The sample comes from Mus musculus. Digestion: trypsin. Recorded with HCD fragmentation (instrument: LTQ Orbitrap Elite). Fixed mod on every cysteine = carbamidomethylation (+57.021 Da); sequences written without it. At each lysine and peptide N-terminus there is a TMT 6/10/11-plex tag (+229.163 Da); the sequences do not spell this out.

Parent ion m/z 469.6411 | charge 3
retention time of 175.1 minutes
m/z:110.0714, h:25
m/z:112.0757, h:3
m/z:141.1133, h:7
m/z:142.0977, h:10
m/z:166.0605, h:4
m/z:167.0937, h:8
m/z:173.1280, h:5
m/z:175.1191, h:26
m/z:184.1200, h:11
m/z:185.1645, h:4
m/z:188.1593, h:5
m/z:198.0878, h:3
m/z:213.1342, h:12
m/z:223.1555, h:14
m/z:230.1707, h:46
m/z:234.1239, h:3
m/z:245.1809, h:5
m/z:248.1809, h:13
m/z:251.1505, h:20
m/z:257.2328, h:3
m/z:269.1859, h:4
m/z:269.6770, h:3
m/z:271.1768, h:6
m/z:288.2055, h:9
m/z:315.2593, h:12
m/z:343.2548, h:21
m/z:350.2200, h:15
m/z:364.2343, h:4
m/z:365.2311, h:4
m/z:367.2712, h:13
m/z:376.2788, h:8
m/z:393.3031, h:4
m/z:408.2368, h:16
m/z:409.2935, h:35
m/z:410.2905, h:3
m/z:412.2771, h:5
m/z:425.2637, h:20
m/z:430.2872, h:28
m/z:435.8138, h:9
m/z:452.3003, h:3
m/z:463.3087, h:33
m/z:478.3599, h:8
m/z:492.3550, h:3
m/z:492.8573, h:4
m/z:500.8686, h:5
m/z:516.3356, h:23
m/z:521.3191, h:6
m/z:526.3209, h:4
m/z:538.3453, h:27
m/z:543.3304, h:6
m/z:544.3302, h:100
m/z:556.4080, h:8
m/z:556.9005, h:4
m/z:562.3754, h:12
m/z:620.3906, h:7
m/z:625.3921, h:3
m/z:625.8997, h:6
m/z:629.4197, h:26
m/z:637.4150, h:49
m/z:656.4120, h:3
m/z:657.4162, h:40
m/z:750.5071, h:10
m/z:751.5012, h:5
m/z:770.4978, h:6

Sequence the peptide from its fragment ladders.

The precursor's neutral mass is 1405.901 Da, given m/z 469.6411 and charge 3+.

y ladder from the C-terminus, baseline water + proton = 19.018:
y1 175.1191: +156.1013 = R
y2 288.2055: +113.0864 = L/I
y3 425.2637: +137.0582 = H
y4 538.3453: +113.0816 = L/I
y5 637.4150: +99.0697 = V
y6 750.5071: +113.0921 = L/I
Gap between the last y ion and the whole peptide (MH+): 656.40 = an unresolved gap

b series (read from the N-terminus; start 1.007, a proton):
b1 343.2548: +342.2475 = L/I with the terminal +229.16
b2 430.2872: +87.0324 = S
b3 544.3302: +114.0430 = N
b4 657.4162: +113.0860 = L/I
b5 770.4978: +113.0816 = L/I

Peptide: ISNLIVLHLR | calculated mass: 1405.897 Da. The masses do not tell L from I, so that choice is not read from the ladders.

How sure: 99%
Peak identities: b3 at 544.3302 | y5 at 637.4150 | whole tag at 230.1707 | b4 at 657.4162 | b2 at 430.2872 | y4 at 538.3453 | a4 at 629.4197 | y1 at 175.1191 | Imm-H at 110.0714 | a3 at 516.3356 | b1 at 343.2548 | LH internal at 251.1505 | y3 at 425.2637 | y3-NH3 at 408.2368 | VLH internal at 350.2200 | LH-CO internal at 223.1555 | y3++ at 213.1342 | a1 at 315.2593 | y6 at 750.5071 | y2 at 288.2055 | y5-NH3 at 620.3906 | y4-NH3 at 521.3191 | y2-NH3 at 271.1768 | b5 at 770.4978 | b2-H2O at 412.2771 | b3-H2O at 526.3209 | LHL internal at 364.2343 | y4++ at 269.6770